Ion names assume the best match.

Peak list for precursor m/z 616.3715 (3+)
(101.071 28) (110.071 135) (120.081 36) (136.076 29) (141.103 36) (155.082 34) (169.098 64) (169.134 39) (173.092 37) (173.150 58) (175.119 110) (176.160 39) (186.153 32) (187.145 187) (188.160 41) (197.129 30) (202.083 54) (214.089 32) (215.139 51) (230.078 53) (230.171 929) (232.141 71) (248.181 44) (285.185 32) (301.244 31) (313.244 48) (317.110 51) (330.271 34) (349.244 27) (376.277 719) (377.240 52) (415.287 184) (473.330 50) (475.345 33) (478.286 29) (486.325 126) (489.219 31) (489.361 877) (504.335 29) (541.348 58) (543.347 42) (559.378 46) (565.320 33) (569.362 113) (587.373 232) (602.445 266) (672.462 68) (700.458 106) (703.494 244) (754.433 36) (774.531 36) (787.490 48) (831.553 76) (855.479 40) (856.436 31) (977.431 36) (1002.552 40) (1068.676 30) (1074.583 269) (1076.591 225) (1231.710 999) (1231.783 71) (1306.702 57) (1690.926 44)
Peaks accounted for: 230.171: whole tag; 489.361: y2; 376.277: y1; 602.445: y3; 703.494: y4; 587.373: b4; 415.287: b2; 486.325: b3; 569.362: b4-H2O; 700.458: b5; 831.553: y6; 672.462: a5; 317.110: SND internal; 787.490: b6; 559.378: a4; 774.531: y5; 285.185: b4-H2O++
Leading candidate: GK(tmt)ATISNDGATILK(tmt)
Posterior probability: 0.99
Modified residues: a TMT 6/10/11-plex tag on K2 and a TMT 6/10/11-plex tag on K14
Calculated monoisotopic mass: 1846.0930 Da
Share of listed intensity explained: 53%
Cleavages seen: 11 of 13
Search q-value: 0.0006
Observed mass: 1846.093 Da
Order taken from the database: G1-K2, N7-D8

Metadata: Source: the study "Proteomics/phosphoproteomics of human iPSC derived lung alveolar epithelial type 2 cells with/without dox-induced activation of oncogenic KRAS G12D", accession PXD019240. The analysed material came from Homo sapiens. Sample conditions: strain: iPSC line with NKX2-1 GFP and SFTPC tdTomato reporters; material: iPSC-derived alveolar epithelial type 2 cells; genotype: doxycycline-inducible KRAS G12D in AAVS1; extract: whole proteome; tmt mix: doxycycline vs vehicle. The digestion used trypsin. MS/MS acquired on Q Exactive HF-X. The software merged each recognised isotope cluster into one peak at charge 1.